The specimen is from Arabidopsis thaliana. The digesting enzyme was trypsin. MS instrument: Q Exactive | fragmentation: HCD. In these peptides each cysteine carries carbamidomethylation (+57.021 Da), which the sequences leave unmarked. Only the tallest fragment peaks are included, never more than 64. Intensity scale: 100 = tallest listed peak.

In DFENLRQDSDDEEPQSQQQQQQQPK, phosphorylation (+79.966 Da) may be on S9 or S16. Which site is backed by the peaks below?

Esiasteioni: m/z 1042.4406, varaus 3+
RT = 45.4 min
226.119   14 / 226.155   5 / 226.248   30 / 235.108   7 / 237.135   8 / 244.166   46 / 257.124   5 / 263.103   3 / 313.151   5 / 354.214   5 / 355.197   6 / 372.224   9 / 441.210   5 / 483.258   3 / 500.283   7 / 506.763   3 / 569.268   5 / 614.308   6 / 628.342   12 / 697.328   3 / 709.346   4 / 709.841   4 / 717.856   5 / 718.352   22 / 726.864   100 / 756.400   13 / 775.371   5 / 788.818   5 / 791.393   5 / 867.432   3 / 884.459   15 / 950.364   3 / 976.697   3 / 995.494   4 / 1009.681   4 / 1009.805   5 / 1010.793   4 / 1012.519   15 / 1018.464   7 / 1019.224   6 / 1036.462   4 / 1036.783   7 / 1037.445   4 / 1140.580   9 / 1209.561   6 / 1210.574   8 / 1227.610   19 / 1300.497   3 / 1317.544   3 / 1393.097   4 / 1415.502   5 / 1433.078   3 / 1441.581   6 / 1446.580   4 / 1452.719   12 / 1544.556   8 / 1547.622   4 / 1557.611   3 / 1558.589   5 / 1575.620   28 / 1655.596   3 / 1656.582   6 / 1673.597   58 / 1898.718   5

S9 fits y12^2 at 726.864, y10 at 1227.610 and b13 at 1673.597; the alternative, S16, fails to. The location is S9: DFENLRQDS[+79.9663]DDEEPQSQQQQQQQPK.

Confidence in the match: 99%
Ions assigned: 226.119 (internal-PQ) | 226.155 (y2-18) | 235.108 (a2) | 244.166 (y2) | 257.124 (internal-QQ) | 263.103 (b2) | 313.151 (internal-PQS) | 354.214 (y3-18) | 355.197 (y3-17) | 372.224 (y3) | 441.210 (internal-PQSQ) | 483.258 (y4-17) | 500.283 (y4) | 506.763 (y8^2) | 569.268 (internal-PQSQQ) | 614.308 (y10^2) | 628.342 (y5) | 697.328 (internal-PQSQQQ) | 717.856 (y12-18^2) | 718.352 (y12-17^2) | 726.864 (y12^2) | 756.400 (y6) | 775.371 (b6) | 867.432 (y7-17) | 884.459 (y7) | 995.494 (y8-17) | 1012.519 (y8) | 1018.464 (b8) | 1140.580 (y9) | 1210.574 (y10-17) | 1227.610 (y10) | 1300.497 (b10) | 1317.544 (b11-98) | 1415.502 (b11) | 1433.078 (b23-17^2) | 1441.581 (b23^2) | 1446.580 (b12-98) | 1452.719 (y12) | 1544.556 (b12) | 1575.620 (b13-98) | 1655.596 (b13-18) | 1656.582 (b13-17) | 1673.597 (b13) | 1898.718 (b15)